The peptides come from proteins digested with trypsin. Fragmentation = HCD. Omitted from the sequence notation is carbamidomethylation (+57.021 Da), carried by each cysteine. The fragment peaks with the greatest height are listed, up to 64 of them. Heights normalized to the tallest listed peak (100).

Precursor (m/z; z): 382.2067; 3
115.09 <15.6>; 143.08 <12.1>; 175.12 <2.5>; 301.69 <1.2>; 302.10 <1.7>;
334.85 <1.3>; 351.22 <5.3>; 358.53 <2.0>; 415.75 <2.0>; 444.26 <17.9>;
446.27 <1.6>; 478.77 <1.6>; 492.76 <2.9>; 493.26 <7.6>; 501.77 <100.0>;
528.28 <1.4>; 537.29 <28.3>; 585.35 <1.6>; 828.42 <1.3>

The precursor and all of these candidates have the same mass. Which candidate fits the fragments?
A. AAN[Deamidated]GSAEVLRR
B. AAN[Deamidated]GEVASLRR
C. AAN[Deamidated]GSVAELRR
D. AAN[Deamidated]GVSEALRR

Answer: B
Matching the b and y ions to the spectrum gives 6 for A, 8 for B, 6 for C and 6 for D.

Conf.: near certain
Annotated peaks:
* 175.12 = y1
* 301.69 = y5^2
* 351.22 = y6^2
* 415.75 = y7^2
* 444.26 = y8^2
* 501.77 = y9^2
* 334.85 = y9^3
* 537.29 = y10^2
* 358.53 = y10^3
* 143.08 = b2
* 585.35 = y5-NH3
* 492.76 = y9-H2O^2
* 493.26 = y9-NH3^2
* 528.28 = y10-H2O^2
* 115.09 = a2
* 302.10 = int N[Deamidated]GE